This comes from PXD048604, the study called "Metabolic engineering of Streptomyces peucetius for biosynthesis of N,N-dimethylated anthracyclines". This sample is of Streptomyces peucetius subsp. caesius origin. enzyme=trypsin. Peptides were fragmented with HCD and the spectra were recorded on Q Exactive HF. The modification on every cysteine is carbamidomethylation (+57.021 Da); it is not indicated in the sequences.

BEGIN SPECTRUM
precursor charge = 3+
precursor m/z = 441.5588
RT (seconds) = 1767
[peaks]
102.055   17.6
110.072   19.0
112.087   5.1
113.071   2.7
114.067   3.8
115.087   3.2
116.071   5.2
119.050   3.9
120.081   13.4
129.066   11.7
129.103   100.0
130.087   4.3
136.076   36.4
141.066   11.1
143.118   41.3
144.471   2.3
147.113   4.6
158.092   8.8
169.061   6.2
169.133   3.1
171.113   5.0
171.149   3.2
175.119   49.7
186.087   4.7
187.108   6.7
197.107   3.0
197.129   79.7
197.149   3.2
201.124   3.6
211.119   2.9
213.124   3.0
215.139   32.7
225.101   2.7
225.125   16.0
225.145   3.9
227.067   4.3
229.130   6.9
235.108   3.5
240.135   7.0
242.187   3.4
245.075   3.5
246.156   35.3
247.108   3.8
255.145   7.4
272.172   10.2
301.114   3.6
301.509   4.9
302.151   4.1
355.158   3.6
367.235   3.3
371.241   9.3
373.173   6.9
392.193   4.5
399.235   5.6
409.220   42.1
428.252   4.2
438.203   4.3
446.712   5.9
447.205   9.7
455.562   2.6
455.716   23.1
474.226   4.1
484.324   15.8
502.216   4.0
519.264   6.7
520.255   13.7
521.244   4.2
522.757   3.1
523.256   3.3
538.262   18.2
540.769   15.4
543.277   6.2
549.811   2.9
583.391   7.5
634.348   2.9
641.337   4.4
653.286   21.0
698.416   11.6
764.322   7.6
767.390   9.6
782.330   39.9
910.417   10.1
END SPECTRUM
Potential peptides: {"ELGLKEDEYAR": 0.99}
Chemical formula: C57H91N15O21 | Mass error: +2.4 ppm | Cleavages seen: 8 of 10 | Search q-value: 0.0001 | Organism: Streptomyces peucetius | Stretches of unproven order: E1-L2, G3-L4
Labelled peaks: 175.119 is y1, 246.156 is y2, 409.220 is y3, 538.262 is y4, 653.286 is y5, 782.330 is y6, 910.417 is y7, 455.716 is y7^2, 540.769 is y9^2, 158.092 is y1-17, 229.130 is y2-17, 392.193 is y3-17, 520.255 is y4-18, 764.322 is y6-18, 446.712 is y7-18^2, 447.205 is y7-17^2, 225.125 is b2-18, 767.390 is b7-18, 102.055 is a1, 215.139 is a2, 143.118 is internal LG-28, 171.113 is internal LG, 227.067 is internal ED-18, 235.108 is internal YA, 242.187 is internal LK, 245.075 is internal ED, 355.158 is internal KED-18, 373.173 is internal KED, 428.252 is internal GLKE, 502.216 is internal KEDE, 112.087 is imm(R-17), 136.076 is imm(Y)